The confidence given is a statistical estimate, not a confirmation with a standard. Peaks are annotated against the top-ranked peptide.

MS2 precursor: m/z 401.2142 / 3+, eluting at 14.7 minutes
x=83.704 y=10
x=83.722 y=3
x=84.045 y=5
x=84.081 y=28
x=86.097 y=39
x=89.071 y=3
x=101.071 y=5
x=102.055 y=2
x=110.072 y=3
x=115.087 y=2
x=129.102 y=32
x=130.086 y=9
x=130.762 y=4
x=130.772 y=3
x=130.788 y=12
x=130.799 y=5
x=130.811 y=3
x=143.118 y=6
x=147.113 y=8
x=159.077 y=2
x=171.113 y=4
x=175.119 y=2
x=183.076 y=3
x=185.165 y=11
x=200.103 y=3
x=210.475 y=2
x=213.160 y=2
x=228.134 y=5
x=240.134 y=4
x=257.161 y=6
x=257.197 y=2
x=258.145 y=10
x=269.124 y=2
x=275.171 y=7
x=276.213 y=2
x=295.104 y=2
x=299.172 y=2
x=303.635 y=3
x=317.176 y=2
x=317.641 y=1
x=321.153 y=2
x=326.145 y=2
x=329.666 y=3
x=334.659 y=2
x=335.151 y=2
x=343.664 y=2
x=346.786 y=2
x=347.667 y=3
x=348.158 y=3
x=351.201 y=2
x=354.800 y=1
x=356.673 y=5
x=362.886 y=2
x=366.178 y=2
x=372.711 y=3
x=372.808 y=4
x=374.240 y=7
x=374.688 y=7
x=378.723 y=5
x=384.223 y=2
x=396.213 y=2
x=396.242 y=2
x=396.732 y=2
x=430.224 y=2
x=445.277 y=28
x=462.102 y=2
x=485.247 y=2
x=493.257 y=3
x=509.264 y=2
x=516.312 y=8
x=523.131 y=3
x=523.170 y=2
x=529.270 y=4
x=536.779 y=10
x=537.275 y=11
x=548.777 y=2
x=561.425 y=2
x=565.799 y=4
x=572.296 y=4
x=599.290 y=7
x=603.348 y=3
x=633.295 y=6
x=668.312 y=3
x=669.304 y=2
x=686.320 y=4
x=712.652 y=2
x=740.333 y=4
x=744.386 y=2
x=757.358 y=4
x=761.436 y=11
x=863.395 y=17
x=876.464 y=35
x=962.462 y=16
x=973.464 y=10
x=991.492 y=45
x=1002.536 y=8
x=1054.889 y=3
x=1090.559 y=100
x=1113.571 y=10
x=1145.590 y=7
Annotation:
ion	m/z
y1	147.113
y2	275.171
y3	374.240
y4	445.277
y5	516.312
y6	603.348
y9	1002.536
y10++	565.799
b2	200.103
b4	485.247
b5	599.290
b6	686.320
b6++	343.664
b7	757.358
y1-H2O	129.102
y1-NH3	130.086
y2-H2O	257.161
y2-NH3	258.145
y9-NH3++	493.257
y10-NH3	1113.571
b2-NH3	183.076
b6-H2O	668.312
b6-H2O++	334.659
b6-NH3++	335.151
b7-NH3	740.333
internal AVQ	299.172
imm(E-H2O)	84.045
imm(K-NH3)	84.081
imm(Q)	101.071
imm(E)	102.055
Best hit: AQRENSAAVQK 99%
Theoretical neutral mass: 1200.6211 Da
Matched intensity: 31%
Cleavages seen: 9 of 10
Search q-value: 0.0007
Protein match: Guanylate-binding protein 5 (GBP5, Q96PP8)
Protein's organism: Homo sapiens
Order taken from the database: R3-E4

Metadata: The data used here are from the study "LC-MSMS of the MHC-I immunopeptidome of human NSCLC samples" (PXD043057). The analysed material came from Homo sapiens. Conditions of this sample: material: lung tumor tissue; clinical group: non-small cell lung carcinoma; extract: MHC class I immunoprecipitation (W6/32), eluted peptides. The workflow contained no protease digestion step. Acquisition instrument: orbitrap.